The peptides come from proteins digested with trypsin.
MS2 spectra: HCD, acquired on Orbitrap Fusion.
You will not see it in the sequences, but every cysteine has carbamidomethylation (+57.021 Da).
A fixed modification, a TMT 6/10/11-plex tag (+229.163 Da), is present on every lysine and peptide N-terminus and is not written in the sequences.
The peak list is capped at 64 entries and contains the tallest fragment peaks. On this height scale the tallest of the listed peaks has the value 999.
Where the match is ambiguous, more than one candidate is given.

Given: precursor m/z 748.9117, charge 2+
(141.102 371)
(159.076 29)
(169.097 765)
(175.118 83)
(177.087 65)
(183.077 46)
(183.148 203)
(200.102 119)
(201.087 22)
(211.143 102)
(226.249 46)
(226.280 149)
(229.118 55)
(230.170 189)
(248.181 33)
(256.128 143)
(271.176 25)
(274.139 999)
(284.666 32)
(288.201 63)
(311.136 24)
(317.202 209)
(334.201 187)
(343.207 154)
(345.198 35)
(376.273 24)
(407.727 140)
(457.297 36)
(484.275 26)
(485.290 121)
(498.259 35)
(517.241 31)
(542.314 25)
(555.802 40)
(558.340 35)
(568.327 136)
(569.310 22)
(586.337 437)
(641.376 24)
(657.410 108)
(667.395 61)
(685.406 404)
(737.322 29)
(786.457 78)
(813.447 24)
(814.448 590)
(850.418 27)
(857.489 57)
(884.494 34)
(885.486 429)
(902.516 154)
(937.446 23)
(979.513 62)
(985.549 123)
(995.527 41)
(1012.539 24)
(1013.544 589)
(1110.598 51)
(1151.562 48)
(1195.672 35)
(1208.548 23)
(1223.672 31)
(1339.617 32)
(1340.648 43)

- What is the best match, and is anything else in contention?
  SPATVEAQPLPAS, very strong, 99%

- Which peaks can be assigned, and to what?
  141.102 int PA-CO
159.076 y2-H2O
169.097 int PA
177.087 y2
183.077 int EA-H2O
183.148 int PL-CO
200.102 int AQ
201.087 int EA
211.143 int PL
229.118 int VE
230.170 whole tag
256.128 y3-H2O
274.139 y3
317.202 b1
457.297 a3
484.275 y5
485.290 b3
558.340 a4
568.327 b4-H2O
586.337 b4
657.410 a5
667.395 b5-H2O
685.406 b5
786.457 a6
814.448 b6
857.489 a7
885.486 b7
985.549 a8
995.527 b8-H2O
1013.544 b8
1110.598 b9
1223.672 b10

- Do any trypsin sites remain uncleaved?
  Missed sites: 0.